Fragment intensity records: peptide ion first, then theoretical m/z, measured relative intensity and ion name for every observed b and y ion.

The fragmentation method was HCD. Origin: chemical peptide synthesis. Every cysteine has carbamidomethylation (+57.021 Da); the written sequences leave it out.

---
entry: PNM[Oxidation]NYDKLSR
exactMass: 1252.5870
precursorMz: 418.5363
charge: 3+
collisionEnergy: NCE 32
mz: [175.119, 212.103, 252.169, 262.151, 309.682, 359.138, 375.235, 391.214, 448.235, 473.181, 503.330, 521.753, 578.774, 618.357, 636.245, 751.272, 781.420, 895.463]
ab: [39, 23, 11, 61, 6, 9, 100, 11, 15, 16, 59, 17, 18, 53, 4, 4, 25, 33]
annotation: ["y1", "b2", "y4++", "y2", "y5++", "b3", "y3", "y6++", "y7++", "b4", "y4", "y8++", "y9++", "y5", "b5", "b6", "y6", "y7"]

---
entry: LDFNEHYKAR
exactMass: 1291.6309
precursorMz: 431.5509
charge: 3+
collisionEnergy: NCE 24
mz: [175.119, 229.118, 246.156, 337.690, 374.251, 402.212, 459.233, 524.248, 532.767, 537.314, 590.281, 674.373, 803.416, 917.459]
ab: [1, 10, 1, 2, 2, 2, 10, 3, 72, 5, 100, 4, 2, 1]
annotation: ["y1", "b2", "y2", "y5++", "y3", "y6++", "y7++", "b8++", "y8++", "y4", "y9++", "y5", "y6", "y7"]

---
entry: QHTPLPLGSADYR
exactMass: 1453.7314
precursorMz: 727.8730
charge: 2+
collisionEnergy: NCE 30
mz: [175.119, 266.125, 338.182, 367.172, 439.722, 595.314, 668.300, 781.384, 878.437, 991.521, 1088.573, 1189.621]
ab: [8, 35, 50, 17, 4, 3, 8, 4, 49, 4, 100, 29]
annotation: ["y1", "b2", "y2", "b3", "y8++", "y11++", "y6", "y7", "y8", "y9", "y10", "y11"]

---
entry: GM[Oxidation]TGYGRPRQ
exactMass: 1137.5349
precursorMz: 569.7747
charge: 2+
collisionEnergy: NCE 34
mz: [147.076, 205.064, 303.178, 306.112, 307.180, 363.133, 388.712, 400.230, 417.222, 467.746, 496.740, 613.353, 739.319, 833.438, 934.485]
ab: [25, 32, 4, 7, 4, 4, 7, 100, 79, 54, 32, 11, 14, 11, 11]
annotation: ["y1", "b2", "y2", "b3", "y5++", "b4", "y6++", "y3", "y7++", "y8++", "b9++", "y5", "b7", "y7", "y8"]

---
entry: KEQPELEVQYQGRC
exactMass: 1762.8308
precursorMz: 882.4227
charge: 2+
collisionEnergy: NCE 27
mz: [386.203, 392.171, 683.293, 689.825, 793.402, 811.352, 910.420, 1039.463, 1152.547, 1378.642]
ab: [44, 11, 22, 11, 11, 22, 22, 22, 11, 100]
annotation: ["b3", "y3", "y5", "y11++", "b13++", "y6", "y7", "y8", "y9", "y11"]

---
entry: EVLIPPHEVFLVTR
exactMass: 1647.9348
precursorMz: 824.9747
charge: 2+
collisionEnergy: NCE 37
mz: [175.119, 229.118, 276.167, 342.202, 375.235, 488.319, 500.782, 549.309, 597.835, 635.388, 734.456, 863.499, 915.493, 1000.557, 1097.610, 1194.663, 1307.747, 1420.831]
ab: [7, 68, 2, 20, 2, 3, 23, 16, 29, 7, 15, 19, 2, 15, 21, 100, 4, 3]
annotation: ["y1", "b2", "y2", "b3", "y3", "y4", "y8++", "y9++", "y10++", "y5", "y6", "y7", "b8", "y8", "y9", "y10", "y11", "y12"]

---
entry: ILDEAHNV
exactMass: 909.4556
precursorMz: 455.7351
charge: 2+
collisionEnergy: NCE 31
mz: [118.086, 227.175, 232.129, 342.202, 369.188, 440.225, 569.268, 684.295, 793.384, 797.379]
ab: [17, 27, 10, 5, 68, 28, 19, 100, 2, 54]
annotation: ["y1", "b2", "y2", "b3", "y3", "y4", "y5", "y6", "b7", "y7"]

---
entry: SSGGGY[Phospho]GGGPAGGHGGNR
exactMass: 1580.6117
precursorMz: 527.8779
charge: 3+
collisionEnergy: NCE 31
mz: [175.071, 270.635, 289.114, 327.657, 346.183, 363.176, 403.205, 411.702, 440.213, 468.723, 497.234, 540.264, 597.285, 618.749, 647.260, 654.307, 675.770, 704.281, 725.344, 747.797, 760.230, 822.397, 879.418, 993.461]
ab: [15, 9, 3, 9, 2, 3, 26, 32, 21, 30, 100, 11, 12, 40, 44, 30, 33, 57, 9, 6, 2, 12, 4, 9]
annotation: ["b2", "y5++", "b4", "y7++", "y3", "y8++", "y4", "y9++", "y10++", "y11++", "y12++", "y5", "y6", "y13++", "y14++", "y7", "y15++", "y16++", "y8", "y17++", "b9", "y9", "y10", "y12"]

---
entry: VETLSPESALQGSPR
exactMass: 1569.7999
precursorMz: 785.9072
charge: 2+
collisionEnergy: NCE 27
mz: [229.118, 272.172, 330.166, 359.204, 416.225, 443.250, 521.270, 530.282, 544.284, 564.786, 657.368, 671.852, 728.405, 815.437, 944.480, 1041.532, 1128.564, 1241.648, 1342.696]
ab: [18, 7, 26, 3, 10, 5, 21, 11, 7, 12, 6, 4, 5, 7, 3, 100, 41, 7, 6]
annotation: ["b2", "y2", "b3", "y3", "y4", "b4", "y10++", "b5", "y5", "y11++", "y6", "y13++", "y7", "y8", "y9", "y10", "y11", "y12", "y13"]

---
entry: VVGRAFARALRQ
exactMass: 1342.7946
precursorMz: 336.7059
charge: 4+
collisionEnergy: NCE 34
mz: [147.076, 199.144, 303.178, 322.204, 351.208, 357.722, 363.553, 382.560, 415.583, 431.256, 466.775, 487.299]
ab: [4, 2, 6, 2, 1, 5, 2, 52, 100, 14, 34, 32]
annotation: ["y1", "b2", "y2", "y5++", "b7++", "y6++", "y9+++", "y10+++", "y11+++", "y7++", "y8++", "y4"]

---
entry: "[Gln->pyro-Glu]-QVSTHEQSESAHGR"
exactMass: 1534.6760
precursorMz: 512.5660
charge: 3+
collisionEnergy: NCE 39
mz: [175.119, 185.103, 211.108, 220.622, 232.140, 264.138, 298.140, 369.199, 372.175, 440.236, 440.693, 527.268, 536.246, 569.255, 656.311, 665.289, 743.343, 793.348, 871.402, 880.380, 1000.444, 1009.422, 1096.454]
ab: [23, 54, 11, 14, 57, 16, 9, 78, 6, 51, 3, 100, 32, 14, 21, 44, 26, 30, 11, 13, 14, 4, 3]
annotation: ["y1", "y3++", "b2", "y4++", "y2", "y5++", "b3", "y3", "y7++", "y4", "b8++", "y5", "b5", "y10++", "y6", "b6", "y7", "b7", "y8", "b8", "y9", "b9", "b10"]

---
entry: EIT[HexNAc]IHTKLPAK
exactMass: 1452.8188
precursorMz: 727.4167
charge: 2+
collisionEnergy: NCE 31
mz: [147.113, 243.134, 315.203, 397.748, 428.287, 454.290, 556.382, 657.429, 794.488, 907.572]
ab: [9, 11, 100, 12, 24, 10, 12, 41, 86, 13]
annotation: ["y1", "b2", "y3", "y7++", "y4", "y8++", "y5", "y6", "y7", "y8"]